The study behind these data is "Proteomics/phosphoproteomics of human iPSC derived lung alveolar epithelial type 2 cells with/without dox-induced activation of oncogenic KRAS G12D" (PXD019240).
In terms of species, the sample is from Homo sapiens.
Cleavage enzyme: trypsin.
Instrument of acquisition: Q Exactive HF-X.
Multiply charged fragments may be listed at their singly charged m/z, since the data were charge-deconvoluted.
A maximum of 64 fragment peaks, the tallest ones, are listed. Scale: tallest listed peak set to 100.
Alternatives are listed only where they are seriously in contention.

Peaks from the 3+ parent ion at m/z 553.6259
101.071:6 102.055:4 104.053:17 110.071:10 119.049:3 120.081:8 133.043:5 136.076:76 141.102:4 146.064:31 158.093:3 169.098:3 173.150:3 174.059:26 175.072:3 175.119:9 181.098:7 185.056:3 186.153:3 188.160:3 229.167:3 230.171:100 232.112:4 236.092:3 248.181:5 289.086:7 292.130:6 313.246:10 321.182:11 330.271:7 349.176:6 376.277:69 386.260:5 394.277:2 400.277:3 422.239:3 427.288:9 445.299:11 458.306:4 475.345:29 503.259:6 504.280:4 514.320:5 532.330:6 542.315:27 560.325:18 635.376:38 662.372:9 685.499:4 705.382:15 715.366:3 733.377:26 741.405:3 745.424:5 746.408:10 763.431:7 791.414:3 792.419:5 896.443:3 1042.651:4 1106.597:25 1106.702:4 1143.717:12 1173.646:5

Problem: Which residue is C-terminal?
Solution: That is lysine (K).

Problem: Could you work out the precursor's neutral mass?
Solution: First m/z − 1.00728, then × 3: 1657.856 Da.

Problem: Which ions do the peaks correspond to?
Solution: {"376.277": "y1 +K(tmt)", "475.345": "y2 +V", "635.376": "y3 +C(cam)", "763.431": "y4 +Q", "174.059": "b1 +(ac)-M", "289.086": "b2 +D", "733.377": "b4 +SK(tmt)", "896.443": "b5 +Y", "745.424": "y4-18", "746.408": "y4-17", "715.366": "b4-18", "146.064": "a1", "705.382": "a4", "292.130": "YQ internal", "427.288": "SK(tmt)-18 internal", "445.299": "SK(tmt) internal", "542.315": "DSK(tmt)-18 internal", "560.325": "DSK(tmt) internal", "101.071": "Imm-Q", "104.053": "Imm-M", "133.043": "Imm-C(cam)", "136.076": "Imm-Y", "230.171": "whole tag"}

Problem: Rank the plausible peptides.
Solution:
1. (ac)-MDSK(tmt)YQC(cam)VK(tmt) (99%)

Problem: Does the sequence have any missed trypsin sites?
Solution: The sequence shows 1: after K4.

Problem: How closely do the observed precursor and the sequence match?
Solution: With a calculated m/z of 553.6264, the error comes to -0.9 ppm.

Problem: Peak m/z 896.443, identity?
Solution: At m/z 896.443: b5, corresponding to the first 5 residues (MDSKY), charge 1+.